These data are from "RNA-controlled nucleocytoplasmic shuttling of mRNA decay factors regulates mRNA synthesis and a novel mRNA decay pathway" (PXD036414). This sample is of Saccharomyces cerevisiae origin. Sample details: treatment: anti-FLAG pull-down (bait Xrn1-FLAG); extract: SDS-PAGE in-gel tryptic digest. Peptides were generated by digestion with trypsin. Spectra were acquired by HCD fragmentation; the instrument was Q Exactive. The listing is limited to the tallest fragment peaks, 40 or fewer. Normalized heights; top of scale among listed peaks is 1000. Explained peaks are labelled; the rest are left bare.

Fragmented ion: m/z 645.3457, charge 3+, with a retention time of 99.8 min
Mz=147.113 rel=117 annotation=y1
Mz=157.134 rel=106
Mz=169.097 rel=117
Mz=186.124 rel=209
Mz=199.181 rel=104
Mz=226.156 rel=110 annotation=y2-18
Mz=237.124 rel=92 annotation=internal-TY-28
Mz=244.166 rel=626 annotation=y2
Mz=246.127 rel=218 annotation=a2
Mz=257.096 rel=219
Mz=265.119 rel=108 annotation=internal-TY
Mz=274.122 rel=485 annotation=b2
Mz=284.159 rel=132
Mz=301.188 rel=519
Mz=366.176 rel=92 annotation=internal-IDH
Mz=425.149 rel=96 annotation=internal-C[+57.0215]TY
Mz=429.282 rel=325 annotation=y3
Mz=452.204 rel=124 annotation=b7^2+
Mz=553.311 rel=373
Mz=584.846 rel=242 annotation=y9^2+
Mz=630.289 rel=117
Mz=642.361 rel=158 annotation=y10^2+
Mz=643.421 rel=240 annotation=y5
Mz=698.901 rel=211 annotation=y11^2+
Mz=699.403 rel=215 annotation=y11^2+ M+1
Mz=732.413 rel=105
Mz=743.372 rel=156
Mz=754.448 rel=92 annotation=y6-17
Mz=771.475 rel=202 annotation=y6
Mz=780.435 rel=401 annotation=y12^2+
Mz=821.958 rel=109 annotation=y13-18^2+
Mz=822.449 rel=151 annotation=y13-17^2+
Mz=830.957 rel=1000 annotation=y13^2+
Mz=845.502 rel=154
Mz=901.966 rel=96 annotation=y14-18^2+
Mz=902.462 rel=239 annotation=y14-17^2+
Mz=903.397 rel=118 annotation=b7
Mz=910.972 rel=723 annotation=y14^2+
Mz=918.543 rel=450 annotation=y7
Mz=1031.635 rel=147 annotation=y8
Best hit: IC[+57.0215]TYIDHLFQTIK[+57.0215]PK
Confidence in the match: 0.70